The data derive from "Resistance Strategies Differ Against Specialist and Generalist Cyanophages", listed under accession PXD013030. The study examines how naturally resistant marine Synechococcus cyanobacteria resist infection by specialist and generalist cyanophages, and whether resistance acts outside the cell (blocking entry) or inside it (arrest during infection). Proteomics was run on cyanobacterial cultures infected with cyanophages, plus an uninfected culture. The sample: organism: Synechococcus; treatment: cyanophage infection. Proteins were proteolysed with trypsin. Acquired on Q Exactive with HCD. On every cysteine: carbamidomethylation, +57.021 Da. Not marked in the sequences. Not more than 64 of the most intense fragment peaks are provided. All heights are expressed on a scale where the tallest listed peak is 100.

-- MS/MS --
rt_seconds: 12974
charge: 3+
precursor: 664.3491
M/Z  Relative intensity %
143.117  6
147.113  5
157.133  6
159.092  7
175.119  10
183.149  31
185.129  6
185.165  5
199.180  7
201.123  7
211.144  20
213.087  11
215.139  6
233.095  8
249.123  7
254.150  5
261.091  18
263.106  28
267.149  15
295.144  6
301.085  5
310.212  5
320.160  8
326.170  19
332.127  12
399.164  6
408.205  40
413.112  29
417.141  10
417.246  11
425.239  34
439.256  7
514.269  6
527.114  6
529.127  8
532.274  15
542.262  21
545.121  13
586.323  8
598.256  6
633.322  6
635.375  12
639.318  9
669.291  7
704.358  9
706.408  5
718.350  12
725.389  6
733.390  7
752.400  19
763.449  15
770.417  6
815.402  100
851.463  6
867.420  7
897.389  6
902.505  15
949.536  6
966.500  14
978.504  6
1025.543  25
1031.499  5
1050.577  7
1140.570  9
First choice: MEAPLPLVDPLPWDAQAK (prob. 0.99)
Molecular formula: C92H143N21O26S
Theoretical neutral mass: 1990.0234 Da
Precursor error: +1.0 ppm
Share of listed intensity explained: 60%
Bonds covered: 12 of 17
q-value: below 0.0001
Annotated peaks: 815.402 y7 | 408.205 y7^2+ | 425.239 internal PLVD | 183.149 internal PL-CO | 1025.543 y9 | 542.262 b5 | 211.144 internal PL | 326.170 internal DPL | 752.400 b7 | 261.091 b2 | 532.274 y5 | 966.500 b9 | 635.375 internal PLPLVD | 332.127 b3 | 718.350 y6 | 213.087 internal DP | 417.246 y4 | 639.318 b6 | 1140.570 y10 | 233.095 a2 | 159.092 W immonium | 201.123 y2-NH3 | 399.164 internal PWD | 514.269 y5-H2O | 851.463 b8 | 725.389 y13^2+ | 147.113 y1 | 310.212 internal PLV